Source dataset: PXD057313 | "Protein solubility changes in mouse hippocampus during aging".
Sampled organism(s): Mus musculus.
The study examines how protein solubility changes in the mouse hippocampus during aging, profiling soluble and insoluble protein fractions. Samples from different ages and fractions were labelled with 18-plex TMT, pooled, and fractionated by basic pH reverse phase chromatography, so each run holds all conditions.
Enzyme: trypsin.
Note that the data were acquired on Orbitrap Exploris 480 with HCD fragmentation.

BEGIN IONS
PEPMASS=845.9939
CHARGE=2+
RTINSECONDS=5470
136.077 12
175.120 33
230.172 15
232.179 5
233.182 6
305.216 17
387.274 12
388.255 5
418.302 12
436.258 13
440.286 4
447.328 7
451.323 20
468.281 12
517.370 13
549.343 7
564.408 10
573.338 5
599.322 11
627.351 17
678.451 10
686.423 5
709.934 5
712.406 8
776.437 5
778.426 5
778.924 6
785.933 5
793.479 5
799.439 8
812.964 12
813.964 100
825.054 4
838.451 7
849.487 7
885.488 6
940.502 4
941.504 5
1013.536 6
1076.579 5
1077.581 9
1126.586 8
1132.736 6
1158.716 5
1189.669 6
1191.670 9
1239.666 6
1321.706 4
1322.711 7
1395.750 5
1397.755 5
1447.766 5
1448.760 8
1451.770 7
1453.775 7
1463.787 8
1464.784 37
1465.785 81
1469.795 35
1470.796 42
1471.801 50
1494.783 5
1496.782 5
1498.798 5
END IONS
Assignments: 451.32 [y1 +K[+304.2071]] | 564.41 [y2 +L] | 678.45 [y3 +N] | 793.48 [y4 +D] | 468.28 [b1 +[+304.2071]-Y] | 599.32 [b2 +M] | 712.41 [b3 +L] | 799.44 [b4 +S] | 1013.54 [b6 +VD] | 440.29 [a1] | 136.08 [imm(Y)] | 305.22 [intact tag]
Rank 1: [+304.2071]-YMLSVDNLK[+304.2071] (strong)
Modifications: a TMTpro tag on the N-terminus and a TMTpro tag on K9
Molecular formula: C64[13C]14H129N13[15N]4O21S
Theoretical neutral mass: 1689.9621 Da
Error: +6.6 ppm
Share of listed intensity explained: 15%
Cleavages seen: 8 of 8
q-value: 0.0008
From protein: Dynamin-1 (Dnm1, P39053)
Position in protein: 563-571